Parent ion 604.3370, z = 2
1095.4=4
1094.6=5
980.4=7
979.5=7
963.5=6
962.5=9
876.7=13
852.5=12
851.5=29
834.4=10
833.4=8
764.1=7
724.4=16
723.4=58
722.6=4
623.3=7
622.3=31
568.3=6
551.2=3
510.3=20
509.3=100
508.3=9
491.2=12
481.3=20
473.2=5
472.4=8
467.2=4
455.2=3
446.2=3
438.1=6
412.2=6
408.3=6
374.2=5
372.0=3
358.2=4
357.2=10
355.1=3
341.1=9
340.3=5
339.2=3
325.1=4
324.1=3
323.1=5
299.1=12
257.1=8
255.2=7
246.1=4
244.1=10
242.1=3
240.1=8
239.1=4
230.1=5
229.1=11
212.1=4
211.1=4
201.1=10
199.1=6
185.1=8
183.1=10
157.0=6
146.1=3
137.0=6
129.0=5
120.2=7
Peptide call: LDQQTLPLGGR(+10) (confidence 99%)
Molecular formula: C45[13C]6H88N12[15N]4O17 | Calculated monoisotopic mass: 1206.6596 Da | Precursor error: -0.1 ppm | Matched intensity: 70% | Protein's organism: Homo sapiens | Neutral mass: 1206.659 Da | Stretches of unproven order: none
Explained peaks: 185.1 -> y(1); 201.1 -> a(2); 211.1 -> b(2)-H2O; 229.1 -> b(2); 242.1 -> y(2); 255.2 -> y(5)++; 299.1 -> y(3); 339.2 -> b(3)-H2O; 340.3 -> b(3)-NH3; 357.2 -> b(3); 358.2 -> b(3) M+1; 412.2 -> y(4); 467.2 -> b(4)-H2O; 481.3 -> y(9)-H2O++; 491.2 -> y(5)-H2O; 509.3 -> y(5); 510.3 -> y(5) M+1; 568.3 -> b(5)-H2O; 622.3 -> y(6); 623.3 -> y(6) M+1; 723.4 -> y(7); 724.4 -> y(7) M+1; 833.4 -> y(8)-H2O; 834.4 -> y(8)-NH3; 851.5 -> y(8); 852.5 -> y(8) M+1; 962.5 -> y(9)-NH3; 963.5 -> y(9)-NH3 M+1; 979.5 -> y(9); 1094.6 -> y(10); 1095.4 -> y(10) M+1

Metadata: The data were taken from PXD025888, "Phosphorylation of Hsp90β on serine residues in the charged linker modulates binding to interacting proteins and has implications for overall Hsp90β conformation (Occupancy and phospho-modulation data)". The sample was prepared from Homo sapiens. Spectra were acquired on Orbitrap Fusion. Fragments were measured at unit resolution, so match them within 0.5 m/z.